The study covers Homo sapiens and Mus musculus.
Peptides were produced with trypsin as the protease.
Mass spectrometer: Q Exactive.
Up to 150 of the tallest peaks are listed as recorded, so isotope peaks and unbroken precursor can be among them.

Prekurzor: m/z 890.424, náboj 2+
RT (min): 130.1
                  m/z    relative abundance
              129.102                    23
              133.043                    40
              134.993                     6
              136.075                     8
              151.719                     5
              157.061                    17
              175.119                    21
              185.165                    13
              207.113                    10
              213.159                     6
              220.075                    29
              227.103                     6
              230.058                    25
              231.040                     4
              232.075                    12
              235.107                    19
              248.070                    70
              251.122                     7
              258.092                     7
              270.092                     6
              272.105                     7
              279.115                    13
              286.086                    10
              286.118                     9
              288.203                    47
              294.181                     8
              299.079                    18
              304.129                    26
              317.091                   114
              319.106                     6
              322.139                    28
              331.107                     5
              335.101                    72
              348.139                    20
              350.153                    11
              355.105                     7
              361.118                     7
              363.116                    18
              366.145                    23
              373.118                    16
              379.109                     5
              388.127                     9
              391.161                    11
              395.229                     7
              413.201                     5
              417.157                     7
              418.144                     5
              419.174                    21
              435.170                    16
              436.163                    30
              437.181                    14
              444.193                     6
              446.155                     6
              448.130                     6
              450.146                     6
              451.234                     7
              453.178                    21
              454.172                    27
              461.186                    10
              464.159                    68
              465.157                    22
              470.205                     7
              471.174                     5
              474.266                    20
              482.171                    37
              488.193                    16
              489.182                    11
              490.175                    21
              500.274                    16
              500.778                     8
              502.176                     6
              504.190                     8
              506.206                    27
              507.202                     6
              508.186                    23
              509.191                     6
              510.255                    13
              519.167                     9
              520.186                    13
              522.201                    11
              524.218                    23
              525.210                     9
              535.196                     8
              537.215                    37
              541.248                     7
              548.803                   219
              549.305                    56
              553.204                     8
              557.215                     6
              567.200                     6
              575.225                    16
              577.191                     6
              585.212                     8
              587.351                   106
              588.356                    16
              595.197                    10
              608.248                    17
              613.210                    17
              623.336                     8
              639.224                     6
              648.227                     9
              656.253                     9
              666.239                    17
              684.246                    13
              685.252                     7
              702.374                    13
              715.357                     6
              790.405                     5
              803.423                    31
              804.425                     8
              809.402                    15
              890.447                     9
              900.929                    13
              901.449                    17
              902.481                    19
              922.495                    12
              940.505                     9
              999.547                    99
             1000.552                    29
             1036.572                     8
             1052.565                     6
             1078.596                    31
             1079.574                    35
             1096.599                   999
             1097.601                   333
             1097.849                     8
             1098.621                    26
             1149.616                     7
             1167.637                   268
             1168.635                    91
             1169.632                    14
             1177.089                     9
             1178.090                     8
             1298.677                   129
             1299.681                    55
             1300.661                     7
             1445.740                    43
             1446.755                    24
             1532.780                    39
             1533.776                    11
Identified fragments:
mz,ion
175.12,y_1 +R
288.20,y_2 +L
474.27,y_4 +GE
587.35,y_5 +L
702.37,y_6 +D
803.42,y_7 +T
999.55,y_9 +PV
500.27,y_9 2+
1096.60,y_10 +P
548.80,y_10 2+
1167.64,y_11 +A
1298.68,y_12 +M
1445.74,y_13 +F
1532.78,y_14 +S
248.07,b_2 +C[+57.0215]S
335.10,b_3 +S
482.17,b_4 +F
613.21,b_5 +M
684.25,b_6 +A
1078.60,y_10-H2O
1079.57,y_10-NH3
1149.62,y_11-H2O
230.06,b_2-H2O
317.09,b_3-H2O
464.16,b_4-H2O
595.20,b_5-H2O
666.24,b_6-H2O
133.04,a_1
220.08,a_2
454.17,a_4
585.21,a_5
656.25,a_6
207.11,internal SF-CO
235.11,internal SF
251.12,internal FM-CO
279.12,internal FM
294.18,internal PPV
304.13,internal SSF-H2O
322.14,internal SSF
348.14,internal SFM-H2O
350.15,internal FMA
366.15,internal SFM
395.23,internal PPVT
413.20,internal PVTD
453.18,internal SSFM
510.26,internal PPVTD
623.34,internal PPVTDL
500.78,y_9 2+ isotope
549.31,y_10 2+ isotope
588.36,y_5 isotope
685.25,b_6 isotope
804.43,y_7 isotope
1000.55,y_9 isotope
1097.60,y_10 isotope
1168.64,y_11 isotope
1169.63,y_11 2nd isotope
1299.68,y_12 isotope
1446.76,y_13 isotope
1533.78,y_14 isotope
Hits:
  C[+57.0215]SSFMAPPVTDLGELR - 0.99
Modifications: carbamidomethylation on C1
Chemical formula: C76H122N20O25S2
Monoisotopic mass: 1778.8331 Da
Cleavages seen: 12 of 15
Source protein: Oxygen-dependent coproporphyrinogen-III oxidase, mitochondrial (CPOX, P36551)
Protein positions: 127-142
Organism: Homo sapiens
Neutral mass: 1778.833 Da
Stretches of unproven order: C1-S2, P8-V9, G13-E14